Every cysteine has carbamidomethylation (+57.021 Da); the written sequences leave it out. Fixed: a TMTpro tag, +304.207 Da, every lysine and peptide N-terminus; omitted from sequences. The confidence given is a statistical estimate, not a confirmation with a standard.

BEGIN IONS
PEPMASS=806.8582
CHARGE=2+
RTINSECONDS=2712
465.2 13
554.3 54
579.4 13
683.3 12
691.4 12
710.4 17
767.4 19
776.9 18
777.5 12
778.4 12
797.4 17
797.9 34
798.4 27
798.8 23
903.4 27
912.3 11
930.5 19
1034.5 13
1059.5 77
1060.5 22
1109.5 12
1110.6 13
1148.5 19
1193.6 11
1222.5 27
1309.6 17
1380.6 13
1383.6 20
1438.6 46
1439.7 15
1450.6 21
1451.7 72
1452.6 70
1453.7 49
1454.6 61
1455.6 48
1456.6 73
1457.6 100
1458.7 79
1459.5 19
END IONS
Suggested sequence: CNMGYEYSER
Confidence: near certain
PTMs: only the fixed ones
Monoisotopic mass: 1611.6982 Da
Error: +2.2 ppm
Matched intensity: 36%
Cleavages seen: 9 of 9
Neutral mass: 1611.702 Da
Interpreted peaks: 554.3 is y4, 683.3 is y5, 903.4 is y7, 1034.5 is y8, 1148.5 is y9, 465.2 is b1, 579.4 is b2, 710.4 is b3, 767.4 is b4, 930.5 is b5, 1059.5 is b6, 1222.5 is b7, 1309.6 is b8, 1438.6 is b9, 797.9 is prec-H2O^2+, 1060.5 is b6 isotope, 1439.7 is b9 isotope

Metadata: This sample is of Macaca mulatta origin. Experimental condition: run type: fraction series; material: seminal fluid; mixed conditions: pre-THC, moderate THC, heavy THC and post-discontinuation samples plus pooled reference. The proteins had been digested by trypsin. Measured on Orbitrap Fusion. Fragments were measured at unit resolution, so match them within 0.5 m/z.